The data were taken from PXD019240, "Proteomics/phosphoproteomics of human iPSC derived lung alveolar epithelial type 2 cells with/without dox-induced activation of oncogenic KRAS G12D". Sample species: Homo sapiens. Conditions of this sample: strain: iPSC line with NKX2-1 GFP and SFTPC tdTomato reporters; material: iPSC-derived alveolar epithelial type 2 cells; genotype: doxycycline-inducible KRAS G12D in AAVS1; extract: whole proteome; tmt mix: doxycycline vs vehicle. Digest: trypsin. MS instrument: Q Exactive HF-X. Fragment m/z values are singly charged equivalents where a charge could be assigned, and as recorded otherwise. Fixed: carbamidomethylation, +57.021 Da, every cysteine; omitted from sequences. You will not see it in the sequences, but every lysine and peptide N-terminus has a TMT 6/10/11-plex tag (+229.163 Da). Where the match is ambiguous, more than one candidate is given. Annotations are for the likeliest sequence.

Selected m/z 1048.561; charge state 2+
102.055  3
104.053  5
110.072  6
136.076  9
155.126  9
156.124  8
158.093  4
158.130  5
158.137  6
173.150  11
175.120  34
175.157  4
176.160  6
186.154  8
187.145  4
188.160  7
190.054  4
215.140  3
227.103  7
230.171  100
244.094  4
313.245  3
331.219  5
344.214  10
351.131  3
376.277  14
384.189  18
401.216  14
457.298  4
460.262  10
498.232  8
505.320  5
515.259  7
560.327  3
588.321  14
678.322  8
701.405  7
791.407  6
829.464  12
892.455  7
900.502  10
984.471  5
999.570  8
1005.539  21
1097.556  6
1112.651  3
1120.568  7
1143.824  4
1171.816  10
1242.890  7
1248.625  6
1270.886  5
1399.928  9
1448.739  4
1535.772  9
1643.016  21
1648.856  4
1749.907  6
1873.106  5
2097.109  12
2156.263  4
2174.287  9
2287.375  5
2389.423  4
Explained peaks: 376.277 = y1, 505.320 = y2, 984.471 = y6, 1097.556 = y7, 331.219 = b1, 460.262 = b2, 588.321 = b3, 701.405 = b4, 829.464 = b5, 900.502 = b6, 999.570 = b7, 1112.651 = b8, 560.327 = a3, 102.055 = imm E, 104.053 = imm M, 230.171 = tag ion
Best candidate: TEQLQAVLCSTMEK
ID confidence: secure, 99%
Lower-ranked matches: -
Chemical formula: C83[13C]8H156N20[15N]2O29S2
Calculated mass: 2095.1059 Da
Explained intensity: 36%
Taxon: Homo sapiens
Neutral mass: 2095.107 Da
Order taken from the database: C9-M12